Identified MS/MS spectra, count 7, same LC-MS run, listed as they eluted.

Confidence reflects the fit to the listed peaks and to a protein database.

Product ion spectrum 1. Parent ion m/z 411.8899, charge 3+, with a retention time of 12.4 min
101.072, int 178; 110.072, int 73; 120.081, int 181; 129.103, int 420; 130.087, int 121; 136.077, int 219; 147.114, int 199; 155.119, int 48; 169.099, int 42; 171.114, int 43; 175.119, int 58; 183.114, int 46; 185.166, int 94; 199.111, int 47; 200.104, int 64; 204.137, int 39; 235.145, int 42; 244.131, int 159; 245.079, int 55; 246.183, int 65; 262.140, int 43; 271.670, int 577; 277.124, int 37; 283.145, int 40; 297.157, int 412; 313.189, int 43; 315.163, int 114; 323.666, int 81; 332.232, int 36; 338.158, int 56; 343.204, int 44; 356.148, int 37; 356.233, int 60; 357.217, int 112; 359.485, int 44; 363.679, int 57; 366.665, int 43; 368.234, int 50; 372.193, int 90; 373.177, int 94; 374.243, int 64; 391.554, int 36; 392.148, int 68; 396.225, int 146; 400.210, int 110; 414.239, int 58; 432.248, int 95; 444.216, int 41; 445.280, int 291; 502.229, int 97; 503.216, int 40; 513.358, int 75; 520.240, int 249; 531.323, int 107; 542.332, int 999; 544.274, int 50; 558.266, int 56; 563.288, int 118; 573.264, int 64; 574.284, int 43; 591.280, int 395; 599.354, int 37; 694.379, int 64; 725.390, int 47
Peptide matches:
1) KDEFATPAQVK, 0.99
Fragment annotation:
101.072, int 178 imm Q; 110.072, int 73 none; 120.081, int 181 imm F; 129.103, int 420 y1-H2O; 130.087, int 121 y1-NH3; 136.077, int 219 none; 147.114, int 199 y1; 155.119, int 48 none; 169.099, int 42 int. PA; 171.114, int 43 int. TP-CO; 175.119, int 58 none; 183.114, int 46 none; 185.166, int 94 none; 199.111, int 47 int. TP; 200.104, int 64 int. AQ; 204.137, int 39 none; 235.145, int 42 none; 244.131, int 159 b2; 245.079, int 55 int. DE; 246.183, int 65 y2; 262.140, int 43 none; 271.670, int 577 y5++; 277.124, int 37 none; 283.145, int 40 none; 297.157, int 412 int. PAQ; 313.189, int 43 y6-H2O++; 315.163, int 114 none; 323.666, int 81 none; 332.232, int 36 none; 338.158, int 56 b6-NH3++; 343.204, int 44 none; 356.148, int 37 b3-NH3; 356.233, int 60 y3-H2O; 357.217, int 112 y3-NH3; 359.485, int 44 none; 363.679, int 57 none; 366.665, int 43 none; 368.234, int 50 none; 372.193, int 90 none; 373.177, int 94 b3; 374.243, int 64 y3; 391.554, int 36 none; 392.148, int 68 int. DEF; 396.225, int 146 int. PAQV; 400.210, int 110 none; 414.239, int 58 none; 432.248, int 95 none; 444.216, int 41 none; 445.280, int 291 y4; 502.229, int 97 b4-H2O; 503.216, int 40 b4-NH3; 513.358, int 75 none; 520.240, int 249 b4; 531.323, int 107 none; 542.332, int 999 y5; 544.274, int 50 b10++; 558.266, int 56 none; 563.288, int 118 a5; 573.264, int 64 b5-H2O; 574.284, int 43 none; 591.280, int 395 b5; 599.354, int 37 none; 694.379, int 64 none; 725.390, int 47 none

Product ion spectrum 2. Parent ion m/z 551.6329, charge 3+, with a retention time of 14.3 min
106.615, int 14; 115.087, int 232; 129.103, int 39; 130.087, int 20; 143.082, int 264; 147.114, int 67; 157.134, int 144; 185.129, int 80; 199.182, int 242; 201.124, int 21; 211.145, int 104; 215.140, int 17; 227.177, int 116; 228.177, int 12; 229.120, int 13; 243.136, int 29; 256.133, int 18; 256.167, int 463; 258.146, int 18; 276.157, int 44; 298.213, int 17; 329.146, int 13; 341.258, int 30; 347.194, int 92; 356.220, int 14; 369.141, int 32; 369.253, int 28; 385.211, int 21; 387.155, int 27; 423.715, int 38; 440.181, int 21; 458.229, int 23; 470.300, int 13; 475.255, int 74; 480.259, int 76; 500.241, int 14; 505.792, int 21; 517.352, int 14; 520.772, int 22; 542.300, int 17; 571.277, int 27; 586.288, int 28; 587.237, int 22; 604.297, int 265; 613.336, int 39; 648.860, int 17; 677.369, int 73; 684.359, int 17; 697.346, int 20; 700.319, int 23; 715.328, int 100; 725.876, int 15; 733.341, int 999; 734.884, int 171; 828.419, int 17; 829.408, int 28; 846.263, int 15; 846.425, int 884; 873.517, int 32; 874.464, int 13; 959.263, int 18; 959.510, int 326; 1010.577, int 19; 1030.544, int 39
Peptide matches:
1) ALDGAGSAHGALDLKTR, 0.90
Fragment annotation:
106.615, int 14 none; 115.087, int 232 none; 129.103, int 39 none; 130.087, int 20 none; 143.082, int 264 none; 147.114, int 67 none; 157.134, int 144 a2; 185.129, int 80 b2; 199.182, int 242 none; 201.124, int 21 none; 211.145, int 104 none; 215.140, int 17 none; 227.177, int 116 none; 228.177, int 12 none; 229.120, int 13 none; 243.136, int 29 none; 256.133, int 18 none; 256.167, int 463 none; 258.146, int 18 none; 276.157, int 44 none; 298.213, int 17 none; 329.146, int 13 none; 341.258, int 30 none; 347.194, int 92 none; 356.220, int 14 none; 369.141, int 32 none; 369.253, int 28 none; 385.211, int 21 none; 387.155, int 27 none; 423.715, int 38 none; 440.181, int 21 none; 458.229, int 23 none; 470.300, int 13 none; 475.255, int 74 none; 480.259, int 76 none; 500.241, int 14 none; 505.792, int 21 y9++; 517.352, int 14 y4; 520.772, int 22 none; 542.300, int 17 none; 571.277, int 27 none; 586.288, int 28 none; 587.237, int 22 none; 604.297, int 265 none; 613.336, int 39 y12++; 648.860, int 17 y13++; 677.369, int 73 y14++; 684.359, int 17 none; 697.346, int 20 none; 700.319, int 23 none; 715.328, int 100 none; 725.876, int 15 y15-H2O++; 733.341, int 999 none; 734.884, int 171 y15++; 828.419, int 17 none; 829.408, int 28 none; 846.263, int 15 none; 846.425, int 884 none; 873.517, int 32 y8; 874.464, int 13 none; 959.263, int 18 none; 959.510, int 326 none; 1010.577, int 19 y9; 1030.544, int 39 none
Apparently also in the isolation window: AALLEEQAEK, 2+, precursor 551.30. Ions: 143.082: b2, 147.114: y1, 256.167: b3, 276.157: y2, 347.194: y3, 369.253: b4, 475.255: y4, 604.297: y5, 733.341: y6, 846.425: y7, 959.510: y8, 1030.544: y9

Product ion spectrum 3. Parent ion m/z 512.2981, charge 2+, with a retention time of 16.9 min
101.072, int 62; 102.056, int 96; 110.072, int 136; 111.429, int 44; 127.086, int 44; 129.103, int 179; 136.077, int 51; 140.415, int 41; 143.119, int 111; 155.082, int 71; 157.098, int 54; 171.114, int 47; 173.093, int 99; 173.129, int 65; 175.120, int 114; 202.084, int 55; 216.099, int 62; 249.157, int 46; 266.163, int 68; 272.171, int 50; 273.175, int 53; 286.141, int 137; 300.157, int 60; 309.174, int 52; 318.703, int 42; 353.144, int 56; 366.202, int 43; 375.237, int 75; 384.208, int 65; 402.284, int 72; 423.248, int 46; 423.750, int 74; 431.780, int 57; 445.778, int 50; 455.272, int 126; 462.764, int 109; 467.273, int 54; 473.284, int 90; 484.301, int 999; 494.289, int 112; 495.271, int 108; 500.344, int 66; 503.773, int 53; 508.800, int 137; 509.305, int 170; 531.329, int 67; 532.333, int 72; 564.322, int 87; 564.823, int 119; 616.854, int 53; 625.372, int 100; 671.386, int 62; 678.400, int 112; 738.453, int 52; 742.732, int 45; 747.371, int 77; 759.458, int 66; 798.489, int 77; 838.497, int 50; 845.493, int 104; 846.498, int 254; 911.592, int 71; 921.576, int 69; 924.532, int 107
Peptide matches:
1) VGELLHKID, 0.95
Fragment annotation:
101.072, int 62 none; 102.056, int 96 imm E; 110.072, int 136 imm H; 111.429, int 44 none; 127.086, int 44 none; 129.103, int 179 a2; 136.077, int 51 none; 140.415, int 41 none; 143.119, int 111 none; 155.082, int 71 none; 157.098, int 54 b2; 171.114, int 47 none; 173.093, int 99 none; 173.129, int 65 none; 175.120, int 114 none; 202.084, int 55 none; 216.099, int 62 none; 249.157, int 46 none; 266.163, int 68 none; 272.171, int 50 none; 273.175, int 53 none; 286.141, int 137 b3; 300.157, int 60 none; 309.174, int 52 none; 318.703, int 42 none; 353.144, int 56 none; 366.202, int 43 none; 375.237, int 75 none; 384.208, int 65 none; 402.284, int 72 none; 423.248, int 46 none; 423.750, int 74 none; 431.780, int 57 none; 445.778, int 50 b8++; 455.272, int 126 none; 462.764, int 109 y8++; 467.273, int 54 none; 473.284, int 90 none; 484.301, int 999 none; 494.289, int 112 none; 495.271, int 108 none; 500.344, int 66 none; 503.773, int 53 none; 508.800, int 137 none; 509.305, int 170 none; 531.329, int 67 none; 532.333, int 72 none; 564.322, int 87 none; 564.823, int 119 none; 616.854, int 53 none; 625.372, int 100 y5; 671.386, int 62 none; 678.400, int 112 none; 738.453, int 52 y6; 742.732, int 45 none; 747.371, int 77 none; 759.458, int 66 b7-H2O; 798.489, int 77 none; 838.497, int 50 none; 845.493, int 104 none; 846.498, int 254 none; 911.592, int 71 none; 921.576, int 69 none; 924.532, int 107 y8

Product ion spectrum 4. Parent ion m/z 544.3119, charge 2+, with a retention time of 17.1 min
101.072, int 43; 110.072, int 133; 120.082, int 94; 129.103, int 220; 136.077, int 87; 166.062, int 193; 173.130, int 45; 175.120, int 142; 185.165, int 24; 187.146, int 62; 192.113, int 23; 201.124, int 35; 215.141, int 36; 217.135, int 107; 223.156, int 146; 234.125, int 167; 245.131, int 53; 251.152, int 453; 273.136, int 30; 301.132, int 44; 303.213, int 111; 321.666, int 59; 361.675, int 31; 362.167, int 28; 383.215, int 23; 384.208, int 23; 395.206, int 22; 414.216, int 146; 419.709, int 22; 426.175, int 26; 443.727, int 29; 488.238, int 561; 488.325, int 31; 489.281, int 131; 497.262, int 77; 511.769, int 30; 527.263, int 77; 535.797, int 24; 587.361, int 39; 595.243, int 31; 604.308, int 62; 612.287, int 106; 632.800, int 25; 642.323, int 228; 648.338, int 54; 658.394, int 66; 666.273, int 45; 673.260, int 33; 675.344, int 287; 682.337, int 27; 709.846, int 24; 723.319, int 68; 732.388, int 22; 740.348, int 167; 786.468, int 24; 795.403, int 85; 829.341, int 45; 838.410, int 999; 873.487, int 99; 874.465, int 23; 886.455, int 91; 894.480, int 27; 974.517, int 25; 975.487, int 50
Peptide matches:
1) LTSQAEAVLR, 0.90
Fragment annotation:
101.072, int 43 imm Q; 110.072, int 133 none; 120.082, int 94 none; 129.103, int 220 none; 136.077, int 87 none; 166.062, int 193 none; 173.130, int 45 none; 175.120, int 142 y1; 185.165, int 24 none; 187.146, int 62 a2; 192.113, int 23 none; 201.124, int 35 none; 215.141, int 36 b2; 217.135, int 107 none; 223.156, int 146 none; 234.125, int 167 none; 245.131, int 53 none; 251.152, int 453 none; 273.136, int 30 none; 301.132, int 44 none; 303.213, int 111 none; 321.666, int 59 none; 361.675, int 31 none; 362.167, int 28 none; 383.215, int 23 none; 384.208, int 23 none; 395.206, int 22 none; 414.216, int 146 none; 419.709, int 22 none; 426.175, int 26 none; 443.727, int 29 none; 488.238, int 561 none; 488.325, int 31 none; 489.281, int 131 none; 497.262, int 77 none; 511.769, int 30 none; 527.263, int 77 none; 535.797, int 24 prec-NH3++; 587.361, int 39 y5; 595.243, int 31 none; 604.308, int 62 none; 612.287, int 106 none; 632.800, int 25 none; 642.323, int 228 none; 648.338, int 54 none; 658.394, int 66 y6; 666.273, int 45 none; 673.260, int 33 none; 675.344, int 287 none; 682.337, int 27 none; 709.846, int 24 none; 723.319, int 68 none; 732.388, int 22 none; 740.348, int 167 none; 786.468, int 24 none; 795.403, int 85 none; 829.341, int 45 none; 838.410, int 999 none; 873.487, int 99 y8; 874.465, int 23 none; 886.455, int 91 none; 894.480, int 27 none; 974.517, int 25 none; 975.487, int 50 none
Apparently also in the isolation window: AGLKYDFVQDNHAR, 3+, precursor 545.28. Ions: 383.215: y3, 497.262: y4, 612.287: y5, 648.338: b6, 740.348: y6, 894.480: b8

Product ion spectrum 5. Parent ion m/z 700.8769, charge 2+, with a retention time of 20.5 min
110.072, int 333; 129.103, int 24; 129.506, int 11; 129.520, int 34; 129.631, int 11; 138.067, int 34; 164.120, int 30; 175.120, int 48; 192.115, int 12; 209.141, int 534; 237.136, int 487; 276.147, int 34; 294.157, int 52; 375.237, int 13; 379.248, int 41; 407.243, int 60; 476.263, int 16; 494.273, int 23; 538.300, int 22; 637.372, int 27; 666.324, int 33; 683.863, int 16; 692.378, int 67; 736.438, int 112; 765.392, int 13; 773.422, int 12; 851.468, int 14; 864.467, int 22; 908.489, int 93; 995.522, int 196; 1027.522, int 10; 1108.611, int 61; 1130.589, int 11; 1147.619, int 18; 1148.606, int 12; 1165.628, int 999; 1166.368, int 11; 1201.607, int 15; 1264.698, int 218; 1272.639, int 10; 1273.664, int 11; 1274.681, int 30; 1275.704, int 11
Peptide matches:
1) KAADELEVIEQR, 0.90
Fragment annotation:
110.072, int 333 none; 129.103, int 24 none; 129.506, int 11 none; 129.520, int 34 none; 129.631, int 11 none; 138.067, int 34 none; 164.120, int 30 none; 175.120, int 48 y1; 192.115, int 12 none; 209.141, int 534 none; 237.136, int 487 none; 276.147, int 34 none; 294.157, int 52 none; 375.237, int 13 none; 379.248, int 41 none; 407.243, int 60 none; 476.263, int 16 b9-H2O++; 494.273, int 23 none; 538.300, int 22 none; 637.372, int 27 none; 666.324, int 33 none; 683.863, int 16 none; 692.378, int 67 none; 736.438, int 112 none; 765.392, int 13 none; 773.422, int 12 y6; 851.468, int 14 none; 864.467, int 22 none; 908.489, int 93 none; 995.522, int 196 none; 1027.522, int 10 none; 1108.611, int 61 none; 1130.589, int 11 y9; 1147.619, int 18 none; 1148.606, int 12 none; 1165.628, int 999 none; 1166.368, int 11 none; 1201.607, int 15 y10; 1264.698, int 218 none; 1272.639, int 10 y11; 1273.664, int 11 none; 1274.681, int 30 none; 1275.704, int 11 none
Apparently also in the isolation window: HVGLSGDVVYTVR, 2+, precursor 701.38. Ions: 237.136: b2, 294.157: b3, 375.237: y3, 407.243: b4, 494.273: b5, 538.300: y4, 637.372: y5, 666.324: b7, 736.438: y6, 765.392: b8, 851.468: y7, 864.467: b9, 908.489: y8, 995.522: y9, 1027.522: b10, 1108.611: y10, 1165.628: y11, 1264.698: y12

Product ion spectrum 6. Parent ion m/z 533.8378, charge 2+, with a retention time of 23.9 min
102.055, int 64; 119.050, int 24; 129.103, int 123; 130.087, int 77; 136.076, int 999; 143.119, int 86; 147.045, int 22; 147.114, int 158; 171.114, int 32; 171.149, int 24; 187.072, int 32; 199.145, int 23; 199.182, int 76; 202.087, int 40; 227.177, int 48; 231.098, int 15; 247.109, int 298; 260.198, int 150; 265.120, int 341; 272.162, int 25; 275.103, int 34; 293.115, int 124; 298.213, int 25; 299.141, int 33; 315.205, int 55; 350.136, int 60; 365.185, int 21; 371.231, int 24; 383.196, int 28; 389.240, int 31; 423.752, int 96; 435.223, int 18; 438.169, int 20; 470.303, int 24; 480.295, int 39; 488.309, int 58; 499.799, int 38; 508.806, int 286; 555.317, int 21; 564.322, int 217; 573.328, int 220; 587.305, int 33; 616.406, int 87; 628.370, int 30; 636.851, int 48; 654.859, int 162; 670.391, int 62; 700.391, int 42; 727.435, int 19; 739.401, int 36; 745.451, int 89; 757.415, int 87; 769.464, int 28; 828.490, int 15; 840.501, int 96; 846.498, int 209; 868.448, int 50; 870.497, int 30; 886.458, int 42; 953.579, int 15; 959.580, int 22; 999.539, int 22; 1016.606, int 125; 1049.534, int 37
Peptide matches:
1) LLAVGNLAPAK, 0.90
Fragment annotation:
102.055, int 64 none; 119.050, int 24 none; 129.103, int 123 y1-H2O; 130.087, int 77 y1-NH3; 136.076, int 999 none; 143.119, int 86 none; 147.045, int 22 none; 147.114, int 158 y1; 171.114, int 32 none; 171.149, int 24 none; 187.072, int 32 none; 199.145, int 23 none; 199.182, int 76 a2; 202.087, int 40 none; 227.177, int 48 b2; 231.098, int 15 none; 247.109, int 298 none; 260.198, int 150 none; 265.120, int 341 none; 272.162, int 25 none; 275.103, int 34 none; 293.115, int 124 none; 298.213, int 25 b3; 299.141, int 33 none; 315.205, int 55 y3; 350.136, int 60 none; 365.185, int 21 none; 371.231, int 24 none; 383.196, int 28 none; 389.240, int 31 none; 423.752, int 96 none; 435.223, int 18 none; 438.169, int 20 none; 470.303, int 24 none; 480.295, int 39 none; 488.309, int 58 none; 499.799, int 38 none; 508.806, int 286 none; 555.317, int 21 none; 564.322, int 217 none; 573.328, int 220 none; 587.305, int 33 none; 616.406, int 87 none; 628.370, int 30 none; 636.851, int 48 none; 654.859, int 162 none; 670.391, int 62 y7; 700.391, int 42 none; 727.435, int 19 none; 739.401, int 36 none; 745.451, int 89 none; 757.415, int 87 none; 769.464, int 28 y8; 828.490, int 15 none; 840.501, int 96 y9; 846.498, int 209 none; 868.448, int 50 none; 870.497, int 30 none; 886.458, int 42 none; 953.579, int 15 y10; 959.580, int 22 none; 999.539, int 22 none; 1016.606, int 125 none; 1049.534, int 37 none
Apparently also in the isolation window: EYYEGLTEKVEIK, 3+, precursor 534.27. Ions: 260.198: y2, 293.115: b2, 389.240: y3, 488.309: y4, 616.406: y5, 745.451: y6, 846.498: y7, 959.580: y8, 1016.606: y9

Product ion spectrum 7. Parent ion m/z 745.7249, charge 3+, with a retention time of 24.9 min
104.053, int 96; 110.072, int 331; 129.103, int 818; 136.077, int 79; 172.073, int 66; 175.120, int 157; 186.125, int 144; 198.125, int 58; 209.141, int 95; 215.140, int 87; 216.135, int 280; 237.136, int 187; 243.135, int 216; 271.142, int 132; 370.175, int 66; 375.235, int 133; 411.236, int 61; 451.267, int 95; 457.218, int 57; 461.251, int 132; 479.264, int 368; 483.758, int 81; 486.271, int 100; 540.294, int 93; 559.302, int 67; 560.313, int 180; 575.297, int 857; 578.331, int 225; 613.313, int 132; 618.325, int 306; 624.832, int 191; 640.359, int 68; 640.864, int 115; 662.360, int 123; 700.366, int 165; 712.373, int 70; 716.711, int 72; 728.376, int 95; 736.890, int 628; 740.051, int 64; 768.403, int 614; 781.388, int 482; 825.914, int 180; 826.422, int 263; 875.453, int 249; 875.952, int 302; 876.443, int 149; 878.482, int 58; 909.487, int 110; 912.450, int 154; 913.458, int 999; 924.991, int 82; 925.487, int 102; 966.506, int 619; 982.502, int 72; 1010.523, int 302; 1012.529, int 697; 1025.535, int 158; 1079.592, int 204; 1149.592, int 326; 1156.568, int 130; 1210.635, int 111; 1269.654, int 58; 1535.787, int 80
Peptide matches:
1) SKGNVVDPDLMIGKYGADTVR, 0.99
Fragment annotation:
104.053, int 96 imm M; 110.072, int 331 none; 129.103, int 818 none; 136.077, int 79 imm Y; 172.073, int 66 none; 175.120, int 157 y1; 186.125, int 144 none; 198.125, int 58 b2-H2O; 209.141, int 95 none; 215.140, int 87 none; 216.135, int 280 b2; 237.136, int 187 none; 243.135, int 216 none; 271.142, int 132 int. GNV; 370.175, int 66 b4-NH3; 375.235, int 133 y3; 411.236, int 61 none; 451.267, int 95 none; 457.218, int 57 none; 461.251, int 132 none; 479.264, int 368 none; 483.758, int 81 y9++; 486.271, int 100 b5; 540.294, int 93 y10++; 559.302, int 67 none; 560.313, int 180 none; 575.297, int 857 none; 578.331, int 225 none; 613.313, int 132 none; 618.325, int 306 y6; 624.832, int 191 none; 640.359, int 68 none; 640.864, int 115 none; 662.360, int 123 y12++; 700.366, int 165 b7; 712.373, int 70 none; 716.711, int 72 y20+++; 728.376, int 95 none; 736.890, int 628 none; 740.051, int 64 prec-NH3+++; 768.403, int 614 y14++; 781.388, int 482 y7; 825.914, int 180 y15++; 826.422, int 263 y15++ M+1; 875.453, int 249 y16++; 875.952, int 302 y16++ M+1; 876.443, int 149 none; 878.482, int 58 none; 909.487, int 110 y8; 912.450, int 154 b9; 913.458, int 999 none; 924.991, int 82 y17++; 925.487, int 102 y17++ M+1; 966.506, int 619 y9; 982.502, int 72 none; 1010.523, int 302 y19++; 1012.529, int 697 none; 1025.535, int 158 b10; 1079.592, int 204 y10; 1149.592, int 326 none; 1156.568, int 130 b11; 1210.635, int 111 y11; 1269.654, int 58 b12; 1535.787, int 80 y14

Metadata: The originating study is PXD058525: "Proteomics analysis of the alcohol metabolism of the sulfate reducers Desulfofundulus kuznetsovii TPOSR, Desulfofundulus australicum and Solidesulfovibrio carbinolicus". The sample: material: cells; genotype: wild type; treatment: electron donor: ethanol; dose: 20 mM; medium: sulfate basal medium with cobalt and vitamin B12; time: mid-exponential phase. The digestion used trypsin. The instrument in this experiment was Orbitrap Exploris 480; ions were fragmented by HCD.